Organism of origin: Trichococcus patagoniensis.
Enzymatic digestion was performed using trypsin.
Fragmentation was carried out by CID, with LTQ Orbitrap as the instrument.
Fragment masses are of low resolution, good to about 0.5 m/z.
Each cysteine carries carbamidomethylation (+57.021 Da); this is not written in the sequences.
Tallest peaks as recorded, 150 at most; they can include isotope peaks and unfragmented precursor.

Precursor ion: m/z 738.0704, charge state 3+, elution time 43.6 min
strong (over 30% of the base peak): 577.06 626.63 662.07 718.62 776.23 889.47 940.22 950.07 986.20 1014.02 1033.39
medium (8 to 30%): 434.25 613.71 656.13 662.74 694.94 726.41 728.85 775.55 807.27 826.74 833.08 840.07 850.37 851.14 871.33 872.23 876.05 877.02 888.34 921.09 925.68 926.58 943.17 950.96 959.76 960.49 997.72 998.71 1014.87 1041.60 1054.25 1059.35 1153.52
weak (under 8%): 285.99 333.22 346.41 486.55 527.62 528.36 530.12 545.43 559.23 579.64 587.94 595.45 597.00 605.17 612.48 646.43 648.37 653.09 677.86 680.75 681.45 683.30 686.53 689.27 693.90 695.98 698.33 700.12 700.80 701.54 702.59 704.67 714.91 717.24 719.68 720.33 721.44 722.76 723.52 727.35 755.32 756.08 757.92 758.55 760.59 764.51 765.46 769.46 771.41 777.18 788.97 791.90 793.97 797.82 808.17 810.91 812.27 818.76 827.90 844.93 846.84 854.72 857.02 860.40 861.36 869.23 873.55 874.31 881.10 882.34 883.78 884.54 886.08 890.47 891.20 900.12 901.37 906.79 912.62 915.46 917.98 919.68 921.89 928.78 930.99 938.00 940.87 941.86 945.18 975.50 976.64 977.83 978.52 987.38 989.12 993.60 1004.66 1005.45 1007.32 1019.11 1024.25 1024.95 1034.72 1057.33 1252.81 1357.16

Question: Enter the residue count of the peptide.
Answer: Number of residues: 20.

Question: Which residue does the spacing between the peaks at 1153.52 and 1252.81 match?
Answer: Peak-to-peak difference 99.29; matches valine (V), residue mass 99.07.

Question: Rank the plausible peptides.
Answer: RIQEVEGIEVVAINDLTDAK (confidence 0.99)

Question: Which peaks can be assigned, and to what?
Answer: y(3) +DAK (333.22), y(4) +T (434.25), y(8) (889.47), y(9) +A (960.49), y(10) +V (1059.35), b(6) (755.32), b(8) +GI (925.68), b(10) +EV (1153.52), b(10)++ (577.06), b(11) +V (1252.81), b(12)++ +A (662.74), b(13)++ +I (718.62), b(17)++ (940.22), b(19)++ +DA (1033.39), y(10)-H2O (1041.60), b(11)++ or b(5) (626.63), y(7) or b(14)++ (776.23), y(8) isotope (890.47)

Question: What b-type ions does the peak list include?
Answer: b6, b8, b10, b11, b12, b13, b17 and b19.